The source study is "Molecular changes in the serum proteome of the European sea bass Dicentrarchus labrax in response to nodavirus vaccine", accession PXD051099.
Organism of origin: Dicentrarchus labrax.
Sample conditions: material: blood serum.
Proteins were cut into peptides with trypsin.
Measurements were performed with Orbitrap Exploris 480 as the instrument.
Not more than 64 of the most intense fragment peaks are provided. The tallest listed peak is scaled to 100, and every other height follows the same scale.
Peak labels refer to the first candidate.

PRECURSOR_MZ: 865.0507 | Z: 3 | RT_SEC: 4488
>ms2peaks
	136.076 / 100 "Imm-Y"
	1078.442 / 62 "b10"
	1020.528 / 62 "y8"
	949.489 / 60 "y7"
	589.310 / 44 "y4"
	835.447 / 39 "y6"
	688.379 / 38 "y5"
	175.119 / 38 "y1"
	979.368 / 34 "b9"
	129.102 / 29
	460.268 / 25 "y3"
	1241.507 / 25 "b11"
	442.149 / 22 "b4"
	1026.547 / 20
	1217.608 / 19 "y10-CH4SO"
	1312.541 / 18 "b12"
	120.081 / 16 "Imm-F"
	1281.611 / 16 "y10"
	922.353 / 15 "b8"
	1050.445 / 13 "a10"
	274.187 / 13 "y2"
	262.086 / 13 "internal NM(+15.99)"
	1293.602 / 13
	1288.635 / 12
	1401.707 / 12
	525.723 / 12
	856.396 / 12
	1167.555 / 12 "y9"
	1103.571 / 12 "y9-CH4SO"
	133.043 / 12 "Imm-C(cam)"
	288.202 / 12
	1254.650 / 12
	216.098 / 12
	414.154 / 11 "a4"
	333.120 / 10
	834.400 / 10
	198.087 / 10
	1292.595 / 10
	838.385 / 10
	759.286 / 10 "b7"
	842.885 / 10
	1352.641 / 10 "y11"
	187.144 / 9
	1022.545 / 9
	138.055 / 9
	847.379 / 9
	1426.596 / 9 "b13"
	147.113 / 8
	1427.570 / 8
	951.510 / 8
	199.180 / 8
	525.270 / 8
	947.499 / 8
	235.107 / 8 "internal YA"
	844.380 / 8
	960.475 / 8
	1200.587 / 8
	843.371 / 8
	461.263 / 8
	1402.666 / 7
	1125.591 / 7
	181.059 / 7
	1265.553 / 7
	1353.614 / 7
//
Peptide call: GC(+57.02)SHPGYYGVYANM(+15.99)ANFVEWVR (prob. 99%)
Modified residues: carbamidomethylation on C2 and oxidation on M14 | Calculated mass: 2592.1314 Da | Error: -0.5 ppm | Cleavages seen: 16 of 21 | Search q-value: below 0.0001 | Precursor neutral mass: 2592.130 Da